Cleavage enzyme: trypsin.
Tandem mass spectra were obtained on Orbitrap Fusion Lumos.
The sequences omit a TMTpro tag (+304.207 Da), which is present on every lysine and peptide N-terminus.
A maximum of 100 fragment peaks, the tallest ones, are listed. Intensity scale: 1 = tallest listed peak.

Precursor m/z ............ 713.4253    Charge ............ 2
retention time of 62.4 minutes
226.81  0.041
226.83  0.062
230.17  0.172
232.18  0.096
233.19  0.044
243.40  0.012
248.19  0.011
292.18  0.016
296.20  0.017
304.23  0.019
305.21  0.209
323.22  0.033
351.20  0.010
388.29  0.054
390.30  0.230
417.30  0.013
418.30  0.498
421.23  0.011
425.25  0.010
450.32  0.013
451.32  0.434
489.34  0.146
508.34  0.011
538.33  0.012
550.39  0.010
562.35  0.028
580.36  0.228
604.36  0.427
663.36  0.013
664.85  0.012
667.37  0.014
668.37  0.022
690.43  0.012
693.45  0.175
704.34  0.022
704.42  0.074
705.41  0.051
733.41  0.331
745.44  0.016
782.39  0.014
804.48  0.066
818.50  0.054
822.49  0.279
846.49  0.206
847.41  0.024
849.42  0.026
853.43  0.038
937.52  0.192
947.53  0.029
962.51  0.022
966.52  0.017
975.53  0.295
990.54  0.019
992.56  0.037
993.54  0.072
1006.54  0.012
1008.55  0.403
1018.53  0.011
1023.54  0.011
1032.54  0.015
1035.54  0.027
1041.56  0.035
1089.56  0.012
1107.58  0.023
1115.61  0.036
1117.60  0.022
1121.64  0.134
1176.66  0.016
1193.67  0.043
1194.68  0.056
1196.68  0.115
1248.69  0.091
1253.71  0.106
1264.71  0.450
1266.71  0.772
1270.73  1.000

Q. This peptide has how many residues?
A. Length: 7 residues.

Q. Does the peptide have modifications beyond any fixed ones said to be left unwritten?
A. No.

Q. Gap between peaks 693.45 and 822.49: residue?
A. The spacing of 129.04 matches glutamate (E), whose residue mass is 129.04.

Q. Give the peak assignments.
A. 451.32 y1 +K | 580.36 y2 +E | 693.45 y3 +L | 822.49 y4 +E | 937.52 y5 +D | 1008.55 y6 +A | 418.30 b1 +I | 489.34 b2 +A | 604.36 b3 +D | 733.41 b4 +E | 846.49 b5 +L | 975.53 b6 +E | 562.35 y2-H2O | 804.48 y4-H2O | 990.54 y6-H2O | 390.30 a1 | 705.41 a4 | 818.50 a5 | 947.53 a6 | 704.42 parent-H2O++ | 305.21 intact tag

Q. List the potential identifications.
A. IADELEK
Confidence: 99%

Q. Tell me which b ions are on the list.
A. b1, b2, b3, b4, b5 and b6.

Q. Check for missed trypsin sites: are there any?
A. No missed cleavages.

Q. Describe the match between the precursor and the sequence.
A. Using the theoretical m/z of 713.4259, one obtains an error of -0.8 ppm.